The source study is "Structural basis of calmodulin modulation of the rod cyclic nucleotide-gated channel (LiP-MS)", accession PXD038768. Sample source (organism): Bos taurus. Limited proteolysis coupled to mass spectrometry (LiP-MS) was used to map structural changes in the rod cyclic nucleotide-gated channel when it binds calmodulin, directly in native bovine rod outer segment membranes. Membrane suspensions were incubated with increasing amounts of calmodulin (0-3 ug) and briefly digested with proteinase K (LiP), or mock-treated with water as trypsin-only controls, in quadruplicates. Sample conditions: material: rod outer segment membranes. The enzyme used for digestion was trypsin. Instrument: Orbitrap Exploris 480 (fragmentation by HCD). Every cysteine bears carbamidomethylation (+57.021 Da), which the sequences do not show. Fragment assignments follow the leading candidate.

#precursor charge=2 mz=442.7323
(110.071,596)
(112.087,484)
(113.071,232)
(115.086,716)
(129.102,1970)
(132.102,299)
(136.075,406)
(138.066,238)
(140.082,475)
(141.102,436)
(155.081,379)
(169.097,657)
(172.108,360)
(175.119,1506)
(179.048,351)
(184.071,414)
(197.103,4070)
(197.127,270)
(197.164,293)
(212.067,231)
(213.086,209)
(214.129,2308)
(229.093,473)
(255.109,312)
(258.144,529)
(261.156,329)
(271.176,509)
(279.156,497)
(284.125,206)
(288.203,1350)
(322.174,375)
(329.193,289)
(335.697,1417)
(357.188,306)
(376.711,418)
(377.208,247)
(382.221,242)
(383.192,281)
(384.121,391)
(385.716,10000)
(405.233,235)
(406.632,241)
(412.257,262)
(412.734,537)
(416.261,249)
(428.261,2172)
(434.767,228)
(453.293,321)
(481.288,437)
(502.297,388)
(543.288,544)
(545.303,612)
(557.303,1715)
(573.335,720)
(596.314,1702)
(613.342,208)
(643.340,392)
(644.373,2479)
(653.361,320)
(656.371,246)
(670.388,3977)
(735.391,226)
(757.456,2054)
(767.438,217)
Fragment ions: 175.119 -> y1 +R; 428.261 -> y4 +PVG; 543.288 -> y5 +D; 656.371 -> y6 +I; 229.093 -> b2 +NN; 214.129 -> y2-18; 212.067 -> b2-17; 112.087 -> imm. R-17
Proposed sequence: NNIDPVGR (prob. 75%) / another sequence or form (prob. 25%)
Precursor neutral mass: 883.450 Da